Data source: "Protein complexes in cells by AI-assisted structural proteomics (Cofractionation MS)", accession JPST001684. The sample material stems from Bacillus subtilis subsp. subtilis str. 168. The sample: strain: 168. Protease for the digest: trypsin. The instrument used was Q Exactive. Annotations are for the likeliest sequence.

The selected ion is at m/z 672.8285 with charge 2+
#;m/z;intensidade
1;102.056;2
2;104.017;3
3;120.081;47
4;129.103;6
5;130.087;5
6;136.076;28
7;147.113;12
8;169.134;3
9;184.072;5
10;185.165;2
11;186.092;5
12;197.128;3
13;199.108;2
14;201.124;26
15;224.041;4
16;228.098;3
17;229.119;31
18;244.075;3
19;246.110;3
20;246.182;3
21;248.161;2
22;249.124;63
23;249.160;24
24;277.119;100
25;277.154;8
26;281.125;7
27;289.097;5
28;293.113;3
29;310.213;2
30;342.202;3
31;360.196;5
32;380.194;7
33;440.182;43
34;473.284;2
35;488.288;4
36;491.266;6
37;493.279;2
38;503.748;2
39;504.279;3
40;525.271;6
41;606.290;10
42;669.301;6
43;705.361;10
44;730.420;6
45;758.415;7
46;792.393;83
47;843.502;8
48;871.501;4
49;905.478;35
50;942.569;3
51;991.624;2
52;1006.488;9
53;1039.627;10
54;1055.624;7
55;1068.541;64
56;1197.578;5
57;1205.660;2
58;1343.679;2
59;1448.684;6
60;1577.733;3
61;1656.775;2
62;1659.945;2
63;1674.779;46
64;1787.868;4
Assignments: 102.056 [immonium E], 120.081 [immonium F], 129.103 [y1-18], 130.087 [y1-17], 136.076 [immonium Y], 147.113 [y1], 201.124 [internal IS], 246.182 [y2], 249.124 [a2], 249.160 [internal YI-28], 277.119 [b2], 277.154 [internal YI], 293.113 [internal EY], 360.196 [y3-17], 440.182 [b3], 491.266 [y4], 606.290 [y5], 705.361 [y6], 792.393 [y7], 905.478 [y8], 1068.541 [y9], 1197.578 [y10]
Best hit: FEYISVDNMVK - high
Mods: none; Calculated monoisotopic mass: 1343.6431 Da; Matched intensity: 71%; Protein's organism: Bacillus subtilis; Neutral mass: 1343.642 Da